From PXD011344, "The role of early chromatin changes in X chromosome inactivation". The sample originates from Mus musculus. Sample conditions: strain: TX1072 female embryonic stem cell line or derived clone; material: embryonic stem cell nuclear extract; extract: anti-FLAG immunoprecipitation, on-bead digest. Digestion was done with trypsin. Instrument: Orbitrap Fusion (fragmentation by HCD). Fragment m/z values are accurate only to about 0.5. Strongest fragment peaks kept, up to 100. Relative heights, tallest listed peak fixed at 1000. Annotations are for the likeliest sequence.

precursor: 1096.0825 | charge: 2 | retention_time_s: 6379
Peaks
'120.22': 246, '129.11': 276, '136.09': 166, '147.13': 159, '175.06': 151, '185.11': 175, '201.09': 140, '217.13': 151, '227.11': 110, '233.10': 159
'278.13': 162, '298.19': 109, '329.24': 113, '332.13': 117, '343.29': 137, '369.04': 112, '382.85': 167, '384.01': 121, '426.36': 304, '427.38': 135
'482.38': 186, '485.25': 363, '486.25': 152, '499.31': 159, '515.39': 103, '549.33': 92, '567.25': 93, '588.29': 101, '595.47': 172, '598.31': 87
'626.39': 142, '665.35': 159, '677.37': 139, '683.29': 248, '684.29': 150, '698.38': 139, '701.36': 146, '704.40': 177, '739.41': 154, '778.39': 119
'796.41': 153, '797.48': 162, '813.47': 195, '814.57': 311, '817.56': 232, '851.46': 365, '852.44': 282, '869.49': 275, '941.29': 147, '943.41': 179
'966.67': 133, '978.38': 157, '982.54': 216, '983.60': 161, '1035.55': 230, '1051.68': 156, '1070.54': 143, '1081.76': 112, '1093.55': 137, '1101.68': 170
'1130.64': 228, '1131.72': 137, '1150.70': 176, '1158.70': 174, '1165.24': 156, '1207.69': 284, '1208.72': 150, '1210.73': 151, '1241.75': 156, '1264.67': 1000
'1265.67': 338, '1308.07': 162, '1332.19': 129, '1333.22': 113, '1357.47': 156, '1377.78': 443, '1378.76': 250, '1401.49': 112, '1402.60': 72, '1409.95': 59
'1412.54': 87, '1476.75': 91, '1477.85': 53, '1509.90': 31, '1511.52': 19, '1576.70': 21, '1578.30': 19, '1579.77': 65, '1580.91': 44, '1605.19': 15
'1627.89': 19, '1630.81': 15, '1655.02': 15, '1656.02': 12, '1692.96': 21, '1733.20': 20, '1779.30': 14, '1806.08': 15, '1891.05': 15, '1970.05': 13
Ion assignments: y1 +R = 175.06; y4 +NLF = 549.33; y6 +GA = 677.37; y7 +T = 778.39; y10 +GSL = 1035.55; y11 +D = 1150.70; y12 +G = 1207.69; y13 +G = 1264.67; y14 +I = 1377.78; y15 +V = 1476.75; y16 +C = 1579.77; y17 +L = 1692.96; b5 = 499.31; b8 +LCV = 814.57; y19-NH3 = 1891.05; b5-NH3 = 482.38; b7-NH3 = 698.38; b8-H2O = 796.41; b8-NH3 = 797.48; b10-H2O = 966.67; b6-NH3 or y12-H2O++ = 595.47; imm. F = 120.22; y12 isotope = 1208.72; y13 isotope = 1265.67; y14 isotope = 1378.76; y15 isotope = 1477.85; y16 isotope = 1580.91
Suggested sequence: LGITNLCVIGGDGSLTGANLFR 99%
PTMs: none
Calculated monoisotopic mass: 2190.1467 Da
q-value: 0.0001
Species: Mus musculus
Precursor neutral mass: 2190.150 Da
Residues whose order the peaks leave open: L1-N5, G13-L15, G17-A18, N19-F21